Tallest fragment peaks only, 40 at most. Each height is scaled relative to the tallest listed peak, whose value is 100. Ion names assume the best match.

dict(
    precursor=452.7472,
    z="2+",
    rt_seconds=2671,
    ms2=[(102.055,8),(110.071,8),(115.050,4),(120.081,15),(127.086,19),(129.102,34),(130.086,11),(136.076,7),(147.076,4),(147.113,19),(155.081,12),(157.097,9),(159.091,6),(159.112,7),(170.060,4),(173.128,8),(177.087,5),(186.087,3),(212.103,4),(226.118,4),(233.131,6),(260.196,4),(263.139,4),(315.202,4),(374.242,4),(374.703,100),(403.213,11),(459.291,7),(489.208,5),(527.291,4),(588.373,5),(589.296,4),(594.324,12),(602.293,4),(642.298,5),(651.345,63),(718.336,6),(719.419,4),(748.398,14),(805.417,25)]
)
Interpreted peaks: 147.113 = y1 +K, 260.196 = y2 +L, 374.242 = y3 +N, 594.324 = y5 +GY, 651.345 = y6 +G, 748.398 = y7 +P, 374.703 = y7++, 805.417 = y8 +G, 403.213 = y8++, 157.097 = b2 +VG, 130.086 = y1-NH3, 129.102 = a2, 115.050 = int. GG, 127.086 = int. GP-CO, 155.081 = int. GP, 212.103 = int. GPG, 489.208 = int. PGGYN, 602.293 = int. PGGYNL, 136.076 = imm Y
First choice: VGPGGYNLK, near certain
Mods: none
Chemical formula: C41H65N11O12
Calculated mass: 903.4814 Da
Error: -1.7 ppm
Share of listed intensity explained: 75%
Bonds covered: 7 of 8
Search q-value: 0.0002
Protein: Polyribonucleotide nucleotidyltransferase 1, mitochondrial (PNPT1, Q8TCS8)
Location: 621-629
Taxon: Homo sapiens
Observed mass: 903.480 Da
Peptide ends: one end was not made by the enzyme
Order not shown by the fragments: G5-Y6

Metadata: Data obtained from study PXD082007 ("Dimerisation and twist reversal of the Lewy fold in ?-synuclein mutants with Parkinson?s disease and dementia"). The sample comes from Homo sapiens. The proteins underwent trypsin digestion. Fragmentation = HCD.